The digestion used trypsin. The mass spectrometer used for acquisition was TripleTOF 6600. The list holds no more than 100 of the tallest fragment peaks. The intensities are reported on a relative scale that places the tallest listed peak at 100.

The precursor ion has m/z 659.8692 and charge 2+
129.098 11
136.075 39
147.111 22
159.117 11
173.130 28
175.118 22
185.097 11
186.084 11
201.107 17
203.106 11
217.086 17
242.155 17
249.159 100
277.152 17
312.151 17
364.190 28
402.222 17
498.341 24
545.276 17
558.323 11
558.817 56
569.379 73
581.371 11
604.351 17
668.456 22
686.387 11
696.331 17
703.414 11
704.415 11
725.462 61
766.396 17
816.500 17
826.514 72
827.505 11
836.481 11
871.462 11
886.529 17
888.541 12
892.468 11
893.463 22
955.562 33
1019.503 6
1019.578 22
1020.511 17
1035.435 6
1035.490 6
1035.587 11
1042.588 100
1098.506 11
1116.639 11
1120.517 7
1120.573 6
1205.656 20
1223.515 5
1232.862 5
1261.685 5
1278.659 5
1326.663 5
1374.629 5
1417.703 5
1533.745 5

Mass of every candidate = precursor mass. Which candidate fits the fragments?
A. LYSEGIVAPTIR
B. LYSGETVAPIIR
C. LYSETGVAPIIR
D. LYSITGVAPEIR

The peptide is LYSETGVAPIIR (C).

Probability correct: 0.99
Peak identities: 136.08 immonium Y, 175.12 y(1), 249.16 a(2), 277.15 b(2), 364.19 b(3), 498.34 y(4), 569.38 y(5), 668.46 y(6), 725.46 y(7), 826.51 y(8), 955.56 y(9), 1042.59 y(10), 1205.66 y(11)